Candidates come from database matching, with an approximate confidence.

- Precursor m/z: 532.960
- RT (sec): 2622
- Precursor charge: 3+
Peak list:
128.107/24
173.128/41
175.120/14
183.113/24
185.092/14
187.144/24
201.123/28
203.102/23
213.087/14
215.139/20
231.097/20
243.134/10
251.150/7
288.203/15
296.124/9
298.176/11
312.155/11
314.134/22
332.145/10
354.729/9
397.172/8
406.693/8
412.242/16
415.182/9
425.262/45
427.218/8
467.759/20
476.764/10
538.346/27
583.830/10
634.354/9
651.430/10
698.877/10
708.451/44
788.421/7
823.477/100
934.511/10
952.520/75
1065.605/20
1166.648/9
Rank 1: VTETTLEN[Deamidated]GLIHLR
Match probability: 99%
Molecular formula: C69H117N19O24; Calculated mass: 1595.8519 Da; Bonds covered: 12 of 13; Residues whose order the peaks leave open: V1-T2
What each peak is:
175.120	y_1
288.203	y_2
425.262	y_3
538.346	y_4
651.430	y_5
708.451	y_6
354.729	y_6^2
823.477	y_7
412.242	y_7^2
952.520	y_8
476.764	y_8^2
1065.605	y_9
1166.648	y_10
583.830	y_10^2
634.354	y_11^2
698.877	y_12^2
201.123	b_2
934.511	y_8-H2O
467.759	y_8-H2O^2
183.113	b_2-H2O
312.155	b_3-H2O
173.128	a_2
185.092	internal-TT-H2O
187.144	internal-TL-CO
203.102	internal-TT
213.087	internal-TE-H2O
215.139	internal-TL
231.097	internal-TE
243.134	internal-LE
251.150	internal-IH
314.134	internal-TET-H2O
332.145	internal-TET
415.182	internal-LEN[Deamidated]G

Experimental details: Species sampled: Homo sapiens. Ion dissociation was performed by HCD.